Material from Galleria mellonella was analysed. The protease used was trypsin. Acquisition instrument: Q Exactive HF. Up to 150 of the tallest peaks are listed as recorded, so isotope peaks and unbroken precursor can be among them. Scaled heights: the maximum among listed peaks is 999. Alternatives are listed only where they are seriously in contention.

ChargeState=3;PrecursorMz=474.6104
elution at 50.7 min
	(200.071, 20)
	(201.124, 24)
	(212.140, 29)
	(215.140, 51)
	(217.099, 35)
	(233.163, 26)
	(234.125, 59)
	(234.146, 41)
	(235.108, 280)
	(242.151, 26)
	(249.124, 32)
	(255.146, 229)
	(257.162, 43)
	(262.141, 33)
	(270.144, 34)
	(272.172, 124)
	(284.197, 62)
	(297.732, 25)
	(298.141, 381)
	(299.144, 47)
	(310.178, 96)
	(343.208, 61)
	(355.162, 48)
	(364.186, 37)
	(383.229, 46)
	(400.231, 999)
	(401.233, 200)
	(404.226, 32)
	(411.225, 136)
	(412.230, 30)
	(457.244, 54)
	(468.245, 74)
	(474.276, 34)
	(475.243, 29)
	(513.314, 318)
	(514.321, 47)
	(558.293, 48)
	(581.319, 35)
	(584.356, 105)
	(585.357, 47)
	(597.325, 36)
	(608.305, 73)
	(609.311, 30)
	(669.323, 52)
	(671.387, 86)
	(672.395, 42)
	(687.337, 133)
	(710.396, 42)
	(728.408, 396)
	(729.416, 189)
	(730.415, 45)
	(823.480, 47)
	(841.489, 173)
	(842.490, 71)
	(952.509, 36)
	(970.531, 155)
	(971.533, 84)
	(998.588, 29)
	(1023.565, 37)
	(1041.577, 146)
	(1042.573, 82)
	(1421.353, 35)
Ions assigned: y2 = 272.17 | y3 = 343.21 | y4 = 400.23 | y5 = 513.31 | y5^2 = 257.16 | y6 = 584.36 | y7 = 671.39 | y8 = 728.41 | y9 = 841.49 | y10 = 970.53 | y11 = 1041.58 | b3 = 284.20 | b6 = 581.32 | y2-NH3 = 255.15 | y8-H2O = 710.40 | y9-H2O = 823.48 | y10-H2O = 952.51 | y11-H2O = 1023.57 | internal AIG = 242.15 | internal PAE = 298.14 | internal LPAE = 411.23 | internal PAEIG = 468.25 | internal PAE+i = 299.14 | y4+i = 401.23 | internal LPAE+i = 412.23 | y5+i = 514.32 | y6+i = 585.36 | y7+i = 672.40 | y8+i = 729.42 | y8+2i = 730.42 | y9+i = 842.49 | y10+i = 971.53 | y11+i = 1042.57
Candidates, best first:
* GLLPAEIGSAIGAPR: 99%
Modifications: none
Chemical formula: C63H108N18O19
Monoisotopic mass: 1420.8038 Da
Mass error: +3.9 ppm
Bond coverage: 11 of 14
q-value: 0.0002
Source protein: Uncharacterized protein LOC113515934 (LOC113515934, A0A6J1WMJ4)
Residues: 64-78
Measured neutral mass: 1420.809 Da
Residues whose order the peaks leave open: G1-L3, P14-R15